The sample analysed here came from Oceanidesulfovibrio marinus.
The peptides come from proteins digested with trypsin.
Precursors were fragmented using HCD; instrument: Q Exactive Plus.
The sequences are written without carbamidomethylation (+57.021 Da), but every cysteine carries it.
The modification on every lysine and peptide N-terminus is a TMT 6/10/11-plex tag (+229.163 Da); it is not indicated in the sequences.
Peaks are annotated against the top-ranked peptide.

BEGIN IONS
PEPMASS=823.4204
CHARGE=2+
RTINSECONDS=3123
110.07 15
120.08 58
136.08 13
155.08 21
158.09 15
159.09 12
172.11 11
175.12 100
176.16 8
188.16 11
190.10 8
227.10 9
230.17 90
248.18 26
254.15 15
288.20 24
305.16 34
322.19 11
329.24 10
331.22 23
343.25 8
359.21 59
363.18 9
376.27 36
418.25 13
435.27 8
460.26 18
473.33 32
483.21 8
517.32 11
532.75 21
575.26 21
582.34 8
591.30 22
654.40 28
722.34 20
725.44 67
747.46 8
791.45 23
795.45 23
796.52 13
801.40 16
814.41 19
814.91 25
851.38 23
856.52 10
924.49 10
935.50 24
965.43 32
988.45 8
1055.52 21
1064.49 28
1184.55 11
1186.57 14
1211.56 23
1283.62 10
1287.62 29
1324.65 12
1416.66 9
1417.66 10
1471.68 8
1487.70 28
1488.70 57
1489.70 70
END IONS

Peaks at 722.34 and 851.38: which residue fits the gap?
The residue matching the gap of 129.04 is glutamate (E), residue mass 129.04.

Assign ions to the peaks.
175.12 y1 | 322.19 y2 | 435.27 y3 | 582.34 y4 | 795.45 y6 | 924.49 y7 | 1186.57 y9 | 1287.62 y10 | 359.21 b1 | 460.26 b2 | 591.30 b3 | 722.34 b4 | 851.38 b5 | 965.43 b6 | 1064.49 b7 | 1211.56 b8 | 1324.65 b9 | 158.09 y1-17 | 305.16 y2-17 | 418.25 y3-17 | 331.22 a1 | 814.41 precursor-18^2 | 814.91 precursor-17^2 | 120.08 immonium F | 230.17 intact tag

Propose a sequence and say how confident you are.
- ETMMENVFIFR - 99%